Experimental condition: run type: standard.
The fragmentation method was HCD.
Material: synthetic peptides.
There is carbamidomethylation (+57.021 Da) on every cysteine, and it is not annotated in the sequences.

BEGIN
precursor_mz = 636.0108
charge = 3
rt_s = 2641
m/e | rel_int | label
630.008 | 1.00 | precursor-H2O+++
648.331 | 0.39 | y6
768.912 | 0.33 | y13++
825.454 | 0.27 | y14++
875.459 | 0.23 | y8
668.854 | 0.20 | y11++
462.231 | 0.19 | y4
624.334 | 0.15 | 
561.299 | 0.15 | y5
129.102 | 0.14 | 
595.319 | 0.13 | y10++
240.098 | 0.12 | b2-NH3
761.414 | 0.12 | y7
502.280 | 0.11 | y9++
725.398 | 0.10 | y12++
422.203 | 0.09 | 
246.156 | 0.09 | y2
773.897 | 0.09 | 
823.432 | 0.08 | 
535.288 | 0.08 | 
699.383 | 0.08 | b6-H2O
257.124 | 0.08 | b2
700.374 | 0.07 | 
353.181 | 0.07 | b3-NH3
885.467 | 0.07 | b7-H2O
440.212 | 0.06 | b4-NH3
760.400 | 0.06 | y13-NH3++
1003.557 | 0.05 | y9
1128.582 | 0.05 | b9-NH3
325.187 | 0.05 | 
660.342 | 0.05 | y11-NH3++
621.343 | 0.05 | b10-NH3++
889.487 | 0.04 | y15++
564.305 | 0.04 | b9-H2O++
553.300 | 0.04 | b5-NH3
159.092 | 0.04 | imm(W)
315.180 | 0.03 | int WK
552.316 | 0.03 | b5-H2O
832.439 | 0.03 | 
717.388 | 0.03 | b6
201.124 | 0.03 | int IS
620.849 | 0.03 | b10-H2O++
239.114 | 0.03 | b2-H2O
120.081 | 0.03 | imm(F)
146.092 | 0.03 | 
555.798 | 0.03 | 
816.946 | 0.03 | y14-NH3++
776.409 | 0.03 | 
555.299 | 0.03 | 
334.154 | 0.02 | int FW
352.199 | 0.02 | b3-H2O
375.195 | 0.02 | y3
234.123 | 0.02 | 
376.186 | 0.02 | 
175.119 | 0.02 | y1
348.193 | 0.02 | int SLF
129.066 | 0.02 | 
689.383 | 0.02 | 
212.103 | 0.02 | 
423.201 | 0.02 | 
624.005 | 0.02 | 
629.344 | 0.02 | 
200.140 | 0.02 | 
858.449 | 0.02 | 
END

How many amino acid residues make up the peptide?
A total of 16 residues.

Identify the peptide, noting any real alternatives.
QQISLFWKNLSVSEAR (99%)

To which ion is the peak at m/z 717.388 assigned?
m/z: 717.388 | Ion: b6 | Description: the first 6 residues (QQISLF), charge 1+

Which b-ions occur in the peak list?
b2 and b6.

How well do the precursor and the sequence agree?
Error in ppm: -0.1 (calculated m/z 636.0109).